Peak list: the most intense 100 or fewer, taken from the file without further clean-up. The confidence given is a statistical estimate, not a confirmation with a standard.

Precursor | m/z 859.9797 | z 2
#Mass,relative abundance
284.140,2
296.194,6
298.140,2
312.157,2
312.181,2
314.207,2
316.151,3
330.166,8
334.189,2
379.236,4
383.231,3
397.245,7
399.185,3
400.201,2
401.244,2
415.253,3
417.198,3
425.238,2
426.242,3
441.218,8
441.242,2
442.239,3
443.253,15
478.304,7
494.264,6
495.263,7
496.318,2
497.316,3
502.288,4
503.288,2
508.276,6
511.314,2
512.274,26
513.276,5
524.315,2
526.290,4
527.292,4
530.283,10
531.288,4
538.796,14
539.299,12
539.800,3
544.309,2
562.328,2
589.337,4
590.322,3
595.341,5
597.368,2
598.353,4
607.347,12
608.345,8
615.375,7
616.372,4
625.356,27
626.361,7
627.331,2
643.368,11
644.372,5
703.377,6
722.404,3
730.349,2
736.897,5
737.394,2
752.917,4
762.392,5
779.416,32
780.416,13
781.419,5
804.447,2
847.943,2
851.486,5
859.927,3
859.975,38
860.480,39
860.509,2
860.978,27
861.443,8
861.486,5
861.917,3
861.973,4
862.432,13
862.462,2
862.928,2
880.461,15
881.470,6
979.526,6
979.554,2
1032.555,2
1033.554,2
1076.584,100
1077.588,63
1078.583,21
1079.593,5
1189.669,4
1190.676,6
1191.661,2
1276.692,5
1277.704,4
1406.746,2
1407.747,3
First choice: LTVESLPVTPQIEHR (prob. 99%)
Modified residues: none
Bond coverage: 10 of 14
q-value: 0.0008
Protein match: non-specific serine/threonine protein kinase (EDS130_LOCUS7710, A0A813X2V2)
Measured neutral mass: 1717.945 Da
Order not fixed by the main ion series: L1-T2, P10-I12, H14-R15
Labelled peaks: 1076.584 y9; 1077.588 y9 isotope; 860.480 precursor^2 isotope; 859.975 precursor^2; 779.416 y6; 625.356 b6-H2O; 860.978 precursor^2 2nd isotope; 512.274 b5-H2O; 1078.583 y9 2nd isotope; 443.253 b4; 880.461 y7; 538.796 y9^2; 780.416 y6 isotope; 539.299 y9^2 isotope; 643.368 b6; 530.283 b5; 330.166 int(TVE); 441.218 y3; 397.245 int(SLPV); 626.361 b6-H2O isotope; 615.375 a6; 881.470 y7 isotope; 979.526 y8; 1190.676 y10 isotope; 703.377 y12^2; 296.194 b3-H2O; 781.419 y6 2nd isotope; 762.392 y6-NH3; 644.372 b6 isotope; 595.341 y10^2; 861.486 precursor^2 3rd isotope; 513.276 b5-H2O isotope; 1079.593 y9 3rd isotope; 1276.692 y11; 1277.704 y11 isotope; 531.288 b5 isotope; 1189.669 y10; 502.288 a5; 752.917 y13^2; 1407.747 b13; 415.253 a4; 417.198 int(TVES); 316.151 int(VES); 539.800 y9^2 2nd isotope; 722.404 b7-H2O; 312.181 y2; 298.140 int(VES-H2O); 862.462 y7-H2O; 314.207 b3; 425.238 b4-H2O; 312.157 int(TVE-H2O); 503.288 a5 isotope

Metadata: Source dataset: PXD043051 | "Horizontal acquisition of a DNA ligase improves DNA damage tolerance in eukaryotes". Origin (species): Adineta vaga. Sample conditions: material: whole animal soluble protein extract. The protease used was trypsin. Instrument of acquisition: timsTOF Pro.